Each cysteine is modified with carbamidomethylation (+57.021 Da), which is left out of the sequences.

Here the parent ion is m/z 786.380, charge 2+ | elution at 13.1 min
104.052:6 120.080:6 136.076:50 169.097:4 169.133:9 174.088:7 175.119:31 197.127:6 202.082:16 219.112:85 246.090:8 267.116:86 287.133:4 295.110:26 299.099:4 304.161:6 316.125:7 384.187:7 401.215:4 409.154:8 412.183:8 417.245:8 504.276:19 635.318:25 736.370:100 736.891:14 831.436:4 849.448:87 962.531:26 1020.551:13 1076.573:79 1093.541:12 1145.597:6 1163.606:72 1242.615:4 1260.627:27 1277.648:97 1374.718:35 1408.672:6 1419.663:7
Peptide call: YMNSGGLLTMSLER (prob. 0.99)
Mods: none
Share of listed intensity explained: 78%
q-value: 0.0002
Fragment ions:
104.052 6 immonium M
120.080 6 unknown
136.076 50 immonium Y
169.097 4 unknown
169.133 9 unknown
174.088 7 int NS-28
175.119 31 y1
197.127 6 unknown
202.082 16 int NS
219.112 85 unknown
246.090 8 int MN
267.116 86 a2
287.133 4 y2-17
295.110 26 b2
299.099 4 unknown
304.161 6 y2
316.125 7 int NSGG
384.187 7 unknown
401.215 4 unknown
409.154 8 b3
412.183 8 unknown
417.245 8 y3
504.276 19 y4
635.318 25 y5
736.370 100 y6
736.891 14 unknown
831.436 4 y7-18
849.448 87 y7
962.531 26 y8
1020.551 13 unknown
1076.573 79 y10
1093.541 12 unknown
1145.597 6 y11-18
1163.606 72 y11
1242.615 4 unknown
1260.627 27 y12-17
1277.648 97 y12
1374.718 35 unknown
1408.672 6 unknown
1419.663 7 unknown

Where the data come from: Proteolysis was carried out with trypsin. Instrument used: Orbitrap Fusion Lumos.